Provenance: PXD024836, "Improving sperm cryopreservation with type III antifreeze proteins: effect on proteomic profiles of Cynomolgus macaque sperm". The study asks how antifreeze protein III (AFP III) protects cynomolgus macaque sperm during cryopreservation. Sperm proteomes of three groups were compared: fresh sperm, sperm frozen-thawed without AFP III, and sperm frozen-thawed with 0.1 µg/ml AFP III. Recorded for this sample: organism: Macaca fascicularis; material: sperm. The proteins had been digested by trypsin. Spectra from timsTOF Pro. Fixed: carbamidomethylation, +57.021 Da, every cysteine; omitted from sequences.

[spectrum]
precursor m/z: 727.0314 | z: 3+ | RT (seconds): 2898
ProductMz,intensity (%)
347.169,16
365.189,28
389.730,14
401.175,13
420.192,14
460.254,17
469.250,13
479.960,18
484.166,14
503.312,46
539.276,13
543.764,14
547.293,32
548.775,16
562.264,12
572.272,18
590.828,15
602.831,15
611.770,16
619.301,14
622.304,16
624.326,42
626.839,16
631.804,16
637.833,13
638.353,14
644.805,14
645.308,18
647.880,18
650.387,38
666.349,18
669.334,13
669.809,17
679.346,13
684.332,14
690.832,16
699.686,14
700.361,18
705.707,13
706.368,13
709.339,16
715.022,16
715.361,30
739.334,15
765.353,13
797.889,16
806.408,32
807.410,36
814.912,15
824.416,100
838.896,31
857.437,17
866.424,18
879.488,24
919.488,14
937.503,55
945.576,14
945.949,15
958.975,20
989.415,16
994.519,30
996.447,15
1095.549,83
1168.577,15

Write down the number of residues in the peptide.
The peptide is 20 residues long.

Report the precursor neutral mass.
In daltons, 2178.072, from (m/z − 1.00728) × 3.

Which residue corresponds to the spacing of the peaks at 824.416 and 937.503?
Measured gap 113.087 versus residue mass 113.084: a match to leucine or isoleucine (L/I).

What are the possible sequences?
NLHSITGTLM(+15.99)TDTQFVSAVK
P(correct): 0.99
Competing matches: none

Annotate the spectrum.
y5 503.312, y6 650.387, y7++ 389.730, y8 879.488, y9 994.519, y10 1095.549, b3 365.189, b6 666.349, b8 824.416, b9 937.503, b9++ 469.250, b14++ 765.353, b15++ 838.896, y10-H2O++ 539.276, y12-H2O++ 669.334, b5-H2O 547.293, b8-H2O 806.408, b8-NH3 807.410, b9-H2O 919.488, b9-H2O++ 460.254, b11-NH3 1168.577, b18-NH3++ 958.975, a6 638.353

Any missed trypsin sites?
None were missed.

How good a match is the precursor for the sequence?
Calculated m/z 727.0403 implies an error of -12.2 ppm.

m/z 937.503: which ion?
The signal at m/z 937.503 is annotated b9: the first 9 residues (NLHSITGTL), charge 1+.